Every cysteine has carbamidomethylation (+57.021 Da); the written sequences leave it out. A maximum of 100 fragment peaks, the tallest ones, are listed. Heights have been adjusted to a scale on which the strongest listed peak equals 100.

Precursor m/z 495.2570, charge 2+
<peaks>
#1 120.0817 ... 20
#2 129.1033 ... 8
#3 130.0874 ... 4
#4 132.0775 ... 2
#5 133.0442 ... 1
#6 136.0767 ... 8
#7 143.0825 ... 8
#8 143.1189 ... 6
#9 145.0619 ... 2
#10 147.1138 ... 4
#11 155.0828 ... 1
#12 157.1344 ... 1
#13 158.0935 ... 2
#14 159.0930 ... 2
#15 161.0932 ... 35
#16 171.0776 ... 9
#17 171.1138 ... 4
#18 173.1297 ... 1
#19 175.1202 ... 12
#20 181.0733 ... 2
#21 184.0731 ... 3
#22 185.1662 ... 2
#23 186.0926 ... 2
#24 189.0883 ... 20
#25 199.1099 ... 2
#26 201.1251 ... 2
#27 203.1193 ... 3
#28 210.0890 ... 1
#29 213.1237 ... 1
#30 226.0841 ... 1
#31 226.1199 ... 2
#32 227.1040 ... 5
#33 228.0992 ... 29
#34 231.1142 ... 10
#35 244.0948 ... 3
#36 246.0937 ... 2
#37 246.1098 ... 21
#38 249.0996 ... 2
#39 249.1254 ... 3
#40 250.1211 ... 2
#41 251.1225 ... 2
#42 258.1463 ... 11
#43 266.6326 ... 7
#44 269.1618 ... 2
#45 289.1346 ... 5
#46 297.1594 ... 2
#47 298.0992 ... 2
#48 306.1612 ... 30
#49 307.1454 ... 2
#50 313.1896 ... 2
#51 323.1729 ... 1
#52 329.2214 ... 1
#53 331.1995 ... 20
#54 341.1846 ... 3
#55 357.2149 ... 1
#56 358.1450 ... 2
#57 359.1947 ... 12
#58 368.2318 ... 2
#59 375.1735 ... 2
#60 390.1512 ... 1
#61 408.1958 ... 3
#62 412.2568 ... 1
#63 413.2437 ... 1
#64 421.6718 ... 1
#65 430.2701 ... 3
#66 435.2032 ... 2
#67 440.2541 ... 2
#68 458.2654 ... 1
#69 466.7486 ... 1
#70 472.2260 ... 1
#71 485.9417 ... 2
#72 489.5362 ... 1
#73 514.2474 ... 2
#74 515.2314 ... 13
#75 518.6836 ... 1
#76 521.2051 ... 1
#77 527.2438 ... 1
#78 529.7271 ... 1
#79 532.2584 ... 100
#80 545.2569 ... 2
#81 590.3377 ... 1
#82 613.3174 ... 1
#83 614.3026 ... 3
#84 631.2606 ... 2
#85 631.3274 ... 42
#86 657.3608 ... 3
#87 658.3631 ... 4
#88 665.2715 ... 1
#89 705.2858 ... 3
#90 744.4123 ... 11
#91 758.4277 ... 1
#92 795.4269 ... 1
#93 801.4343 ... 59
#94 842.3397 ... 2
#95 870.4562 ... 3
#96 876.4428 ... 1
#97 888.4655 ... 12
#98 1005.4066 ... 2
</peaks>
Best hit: TSGLVPEMR (0.99)
Chemical formula: C41H72N12O14S
Monoisotopic mass: 988.5012 Da
Mass error: -1.7 ppm
Matched intensity: 76%
Backbone bonds with an ion: 8 of 8
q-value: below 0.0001
Taxon: Trichoplusia ni
Fragment annotation: 175.1202 is y1+, 306.1612 is y2+, 435.2032 is y3+, 532.2584 is y4+, 266.6326 is y4++, 631.3274 is y5+, 744.4123 is y6+, 801.4343 is y7+, 888.4655 is y8+, 189.0883 is b2+, 246.1098 is b3+, 359.1947 is b4+, 458.2654 is b5+, 158.0935 is y1-NH3+, 289.1346 is y2-NH3+, 514.2474 is y4-H2O+, 515.2314 is y4-NH3+, 613.3174 is y5-H2O+, 614.3026 is y5-NH3+, 870.4562 is y8-H2O+, 171.0776 is b2-H2O+, 228.0992 is b3-H2O+, 341.1846 is b4-H2O+, 440.2541 is b5-H2O+, 161.0932 is a2+, 331.1995 is a4+, 430.2701 is a5+, 143.1189 is GL-CO internal, 145.0619 is SG internal, 171.1138 is GL internal, 199.1099 is PE-CO internal, 227.1040 is PE internal, 258.1463 is SGL internal, 357.2149 is SGLV internal, 358.1450 is PEM internal

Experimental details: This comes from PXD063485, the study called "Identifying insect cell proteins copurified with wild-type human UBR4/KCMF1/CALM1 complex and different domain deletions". Sample: Trichoplusia ni. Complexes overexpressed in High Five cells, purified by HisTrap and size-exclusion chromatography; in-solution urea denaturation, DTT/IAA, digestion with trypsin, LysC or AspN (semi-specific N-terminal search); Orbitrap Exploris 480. Conditions of this sample: strain: High Five cells; material: purified recombinant human UBR4/KCMF1/CALM1 complex with copurified insect proteins; extract: HisTrap affinity and size-exclusion purification. The protease used was trypsin. Setup: Orbitrap Exploris 480, HCD.